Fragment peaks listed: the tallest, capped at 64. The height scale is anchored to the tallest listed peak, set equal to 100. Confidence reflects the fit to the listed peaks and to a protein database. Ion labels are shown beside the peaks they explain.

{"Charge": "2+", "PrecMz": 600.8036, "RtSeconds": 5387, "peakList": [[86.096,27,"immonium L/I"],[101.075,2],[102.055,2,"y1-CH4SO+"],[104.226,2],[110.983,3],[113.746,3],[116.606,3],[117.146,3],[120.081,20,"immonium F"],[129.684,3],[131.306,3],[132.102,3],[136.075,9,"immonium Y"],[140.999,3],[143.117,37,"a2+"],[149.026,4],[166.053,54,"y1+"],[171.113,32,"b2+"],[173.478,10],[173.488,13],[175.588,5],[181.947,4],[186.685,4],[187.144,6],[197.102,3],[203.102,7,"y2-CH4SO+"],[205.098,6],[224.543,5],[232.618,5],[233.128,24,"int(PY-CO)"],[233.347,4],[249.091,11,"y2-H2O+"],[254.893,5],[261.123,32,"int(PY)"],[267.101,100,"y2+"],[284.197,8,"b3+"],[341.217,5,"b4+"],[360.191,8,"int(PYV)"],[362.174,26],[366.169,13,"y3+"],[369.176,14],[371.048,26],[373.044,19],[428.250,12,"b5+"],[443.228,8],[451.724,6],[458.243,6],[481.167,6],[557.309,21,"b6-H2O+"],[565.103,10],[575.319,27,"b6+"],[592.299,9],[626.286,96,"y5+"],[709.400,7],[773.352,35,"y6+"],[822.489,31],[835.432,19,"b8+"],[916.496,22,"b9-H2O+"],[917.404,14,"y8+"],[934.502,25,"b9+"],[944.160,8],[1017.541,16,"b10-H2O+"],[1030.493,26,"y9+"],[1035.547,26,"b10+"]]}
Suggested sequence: AVLGSFPYVTM[Oxidation], firm, 99%
Modified residues: oxidation on M11
Theoretical neutral mass: 1199.5896 Da
Precursor mass error: +2.5 ppm
Matched intensity: 73%
Bonds covered: 8 of 10
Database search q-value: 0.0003
Precursor neutral mass: 1199.593 Da
Stretches of unproven order: A1-V2, P7-Y8

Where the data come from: Taxon: Homo sapiens. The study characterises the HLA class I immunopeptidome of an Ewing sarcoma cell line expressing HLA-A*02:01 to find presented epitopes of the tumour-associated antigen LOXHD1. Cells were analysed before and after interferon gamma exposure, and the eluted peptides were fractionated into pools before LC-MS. Undigested sample; no protease applied. Instrument of acquisition: Orbitrap Fusion.